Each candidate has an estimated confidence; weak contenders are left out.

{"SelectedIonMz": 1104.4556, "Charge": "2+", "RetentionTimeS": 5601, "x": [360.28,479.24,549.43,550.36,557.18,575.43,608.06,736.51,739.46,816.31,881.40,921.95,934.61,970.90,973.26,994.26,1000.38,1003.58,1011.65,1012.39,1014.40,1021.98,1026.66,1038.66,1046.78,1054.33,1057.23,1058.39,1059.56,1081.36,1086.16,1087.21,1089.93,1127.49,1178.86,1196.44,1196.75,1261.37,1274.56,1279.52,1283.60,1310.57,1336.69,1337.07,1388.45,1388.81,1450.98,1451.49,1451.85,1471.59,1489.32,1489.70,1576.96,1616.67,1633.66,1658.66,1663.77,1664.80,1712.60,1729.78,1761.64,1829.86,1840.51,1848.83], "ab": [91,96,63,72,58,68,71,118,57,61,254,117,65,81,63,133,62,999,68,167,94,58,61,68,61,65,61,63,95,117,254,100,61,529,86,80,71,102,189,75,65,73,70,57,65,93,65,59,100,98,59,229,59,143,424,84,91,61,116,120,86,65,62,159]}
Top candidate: DSPFQGSTNFDMC[Carbamidomethyl]NGAFGQK
Probability correct: 99%
Molecular formula: C93H134N26O33S2 | Monoisotopic mass: 2206.9048 Da | Error: -3.7 ppm | Intensity explained: 57% | Protein match: Crinkler (CRN) family protein (AB1Y20_007406, A0AB34IUX1) | Organism: Prymnesium parvum | Neutral mass: 2206.897 Da | Order not shown by the fragments: D1-S2, P3-F4, G6-S7, C13-G15, F17-K20
Explained peaks:
y4+ 479.24
y5+ 550.36
b5-H2O+ 557.18
b5+ 575.43
y13-H2O++ 736.51
y8+ 881.40
y18++ 1003.58
y9+ 1012.39
b10+ 1081.36
y10+ 1127.49
b11+ 1196.44
y11+ 1274.56
b12-NH3+ 1310.57
y12+ 1388.45
y13-H2O+ 1471.59
y13+ 1489.70
y15-NH3+ 1616.67
y15+ 1633.66
b15+ 1658.66
b16-NH3+ 1712.60
b16+ 1729.78
y16+ 1761.64
a17+ 1848.83

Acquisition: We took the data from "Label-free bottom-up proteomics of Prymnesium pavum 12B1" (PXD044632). The sample was prepared from Prymnesium parvum. Digestion protease: trypsin. Peptides were fragmented with CID and the spectra were recorded on Orbitrap Fusion. Fragment m/z values are accurate only to about 0.5.